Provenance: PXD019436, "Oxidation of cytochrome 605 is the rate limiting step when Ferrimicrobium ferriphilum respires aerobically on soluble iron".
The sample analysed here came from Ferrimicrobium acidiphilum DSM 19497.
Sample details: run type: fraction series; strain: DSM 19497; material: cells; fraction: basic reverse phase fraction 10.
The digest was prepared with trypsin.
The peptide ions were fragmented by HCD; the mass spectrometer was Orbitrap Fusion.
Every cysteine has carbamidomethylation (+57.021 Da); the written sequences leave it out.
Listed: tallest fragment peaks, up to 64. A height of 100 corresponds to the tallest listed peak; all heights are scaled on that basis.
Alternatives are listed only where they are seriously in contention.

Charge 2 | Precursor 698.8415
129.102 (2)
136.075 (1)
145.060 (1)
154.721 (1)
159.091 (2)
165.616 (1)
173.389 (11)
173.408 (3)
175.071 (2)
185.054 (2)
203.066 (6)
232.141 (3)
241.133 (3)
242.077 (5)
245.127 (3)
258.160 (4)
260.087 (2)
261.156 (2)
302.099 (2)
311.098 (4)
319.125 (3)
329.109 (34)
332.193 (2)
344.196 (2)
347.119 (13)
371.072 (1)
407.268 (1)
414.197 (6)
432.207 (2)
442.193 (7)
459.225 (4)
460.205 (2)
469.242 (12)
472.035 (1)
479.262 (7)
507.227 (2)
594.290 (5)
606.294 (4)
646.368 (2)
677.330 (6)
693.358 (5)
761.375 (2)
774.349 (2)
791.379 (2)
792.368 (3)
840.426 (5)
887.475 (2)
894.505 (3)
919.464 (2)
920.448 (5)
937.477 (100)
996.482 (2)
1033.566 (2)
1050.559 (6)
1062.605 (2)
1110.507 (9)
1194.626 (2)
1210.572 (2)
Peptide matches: {"DSGSIPFVDFANK": "99%"}
Modifications: none
Error: +1.0 ppm
Share of listed intensity explained: 76%
Backbone bonds with an ion: 10 of 12
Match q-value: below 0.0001
Source protein: DUF929 domain-containing protein (FEAC_12650, A0A0D8FV04)
Taxon: Ferrimicrobium acidiphilum
Precursor neutral mass: 1395.668 Da
Annotated peaks:
* 129.102 = y1-H2O
* 145.060 = int. SG
* 175.071 = a2
* 185.054 = b2-H2O
* 203.066 = b2
* 242.077 = b3-H2O
* 245.127 = int. PF
* 260.087 = b3
* 261.156 = y2
* 319.125 = a4
* 329.109 = b4-H2O
* 332.193 = y3
* 344.196 = int. PFV
* 347.119 = b4
* 432.207 = a5
* 442.193 = b5-H2O
* 459.225 = int. PFVD
* 460.205 = b5
* 469.242 = y8++
* 479.262 = y4
* 594.290 = y5
* 606.294 = int. PFVDF
* 677.330 = int. PFVDFA
* 693.358 = y6
* 840.426 = y7
* 919.464 = y8-H2O
* 920.448 = y8-NH3
* 937.477 = y8
* 1050.559 = y9
* 1194.626 = y11